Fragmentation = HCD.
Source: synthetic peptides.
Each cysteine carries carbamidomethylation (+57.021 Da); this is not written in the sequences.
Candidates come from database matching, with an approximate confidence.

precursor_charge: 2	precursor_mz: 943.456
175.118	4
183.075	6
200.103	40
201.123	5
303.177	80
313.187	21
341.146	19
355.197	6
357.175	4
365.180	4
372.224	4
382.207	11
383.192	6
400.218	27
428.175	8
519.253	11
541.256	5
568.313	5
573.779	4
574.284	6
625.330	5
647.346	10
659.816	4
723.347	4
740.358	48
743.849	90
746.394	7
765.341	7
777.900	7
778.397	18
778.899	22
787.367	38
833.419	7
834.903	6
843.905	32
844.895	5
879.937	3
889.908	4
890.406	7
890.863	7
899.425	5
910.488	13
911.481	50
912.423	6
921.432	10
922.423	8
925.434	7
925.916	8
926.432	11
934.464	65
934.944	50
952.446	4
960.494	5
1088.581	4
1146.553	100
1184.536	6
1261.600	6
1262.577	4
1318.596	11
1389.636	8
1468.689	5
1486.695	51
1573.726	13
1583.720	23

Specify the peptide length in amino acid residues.
The peptide has 17 residues.

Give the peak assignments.
y9 = 1146.553, y13^2 = 743.849, y2 = 303.177, y7 = 934.464, y13 = 1486.695, prec-NH3^2 = 934.944, b8 = 740.358, b2 = 200.103, y14^2 = 787.367, y15^2 = 843.905, b4 = 400.218, b15 = 1583.720, b3 = 313.187, PAGD internal = 341.146, y14 = 1573.726, y11 = 1318.596, y4 = 519.253, b4-H2O = 382.207, y5 = 647.346, y12 = 1389.636, y6 = 833.419, y10 = 1261.600, b4-NH3 = 383.192, b2-NH3 = 183.075, y15-H2O^2 = 834.903, y9^2 M+1 = 574.284, LS internal = 201.123, b6 = 568.313, b14 = 1468.689, y16-NH3^2 = 899.425, b7 = 625.330, b10 = 952.446, y1 = 175.118, y9^2 = 573.779, a4 = 372.224

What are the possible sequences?
AQLSPAGDPDTWKTDQR (0.99)

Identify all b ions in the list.
b2, b3, b4, b6, b7, b8, b10, b14 and b15.

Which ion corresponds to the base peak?
m/z 1146.553 is due to y9, that is, the last 9 residues (PDTWKTDQR), charge 1+.